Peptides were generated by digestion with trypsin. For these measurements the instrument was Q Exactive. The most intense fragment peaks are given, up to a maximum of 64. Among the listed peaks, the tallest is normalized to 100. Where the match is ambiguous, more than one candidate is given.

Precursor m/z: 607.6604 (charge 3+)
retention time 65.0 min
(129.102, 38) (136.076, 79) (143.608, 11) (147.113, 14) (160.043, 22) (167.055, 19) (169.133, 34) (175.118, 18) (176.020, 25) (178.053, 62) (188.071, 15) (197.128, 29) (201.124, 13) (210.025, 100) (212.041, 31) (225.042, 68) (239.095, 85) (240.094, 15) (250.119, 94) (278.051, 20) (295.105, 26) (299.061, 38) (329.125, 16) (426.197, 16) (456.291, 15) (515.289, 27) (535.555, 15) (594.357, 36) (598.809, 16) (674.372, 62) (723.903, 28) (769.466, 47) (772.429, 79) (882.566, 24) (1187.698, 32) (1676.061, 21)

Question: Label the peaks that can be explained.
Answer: 136.076 imm. Y; 175.118 y1; 250.119 a2; 329.125 internal C[+57.0215]PA; 456.291 y4; 515.289 y14+++; 594.357 y11++; 674.372 y12++; 723.903 y13++; 769.466 y7; 772.429 y14++; 1187.698 y11

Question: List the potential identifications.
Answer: NYPVC[+57.0215]PAHLGKQPIAR
Match probability: 99%
Alternatives: none found